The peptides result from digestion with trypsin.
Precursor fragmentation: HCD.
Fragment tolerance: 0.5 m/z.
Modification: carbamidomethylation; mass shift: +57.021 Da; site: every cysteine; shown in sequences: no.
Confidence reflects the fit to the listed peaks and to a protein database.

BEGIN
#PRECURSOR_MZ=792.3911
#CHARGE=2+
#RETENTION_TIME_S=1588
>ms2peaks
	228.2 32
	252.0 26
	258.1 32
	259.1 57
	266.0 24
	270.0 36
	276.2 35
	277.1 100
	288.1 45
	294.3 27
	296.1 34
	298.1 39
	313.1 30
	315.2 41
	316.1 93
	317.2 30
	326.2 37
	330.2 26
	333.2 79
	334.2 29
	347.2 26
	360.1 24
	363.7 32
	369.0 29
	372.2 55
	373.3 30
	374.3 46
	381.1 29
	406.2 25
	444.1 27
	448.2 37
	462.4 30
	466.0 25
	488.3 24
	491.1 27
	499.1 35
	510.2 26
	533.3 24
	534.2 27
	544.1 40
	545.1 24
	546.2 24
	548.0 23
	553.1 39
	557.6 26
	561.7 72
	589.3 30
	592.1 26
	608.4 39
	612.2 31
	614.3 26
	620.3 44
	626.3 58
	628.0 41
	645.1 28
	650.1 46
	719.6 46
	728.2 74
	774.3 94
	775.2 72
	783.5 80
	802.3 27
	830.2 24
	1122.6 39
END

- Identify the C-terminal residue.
  K = lysine.

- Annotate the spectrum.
  333.2 y2 +WK
462.4 y3 +E
614.3 y9++
228.2 b2 +LN
650.1 b5 +EHR
1122.6 b9
315.2 y2-H2O
444.1 y3-H2O
783.5 parent-H2O++

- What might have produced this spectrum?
  LNEHRPNFNEWK (high)

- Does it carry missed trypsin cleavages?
  Zero missed sites.

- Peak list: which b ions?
  b2, b5 and b9.

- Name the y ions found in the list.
  y2, y3 and y9.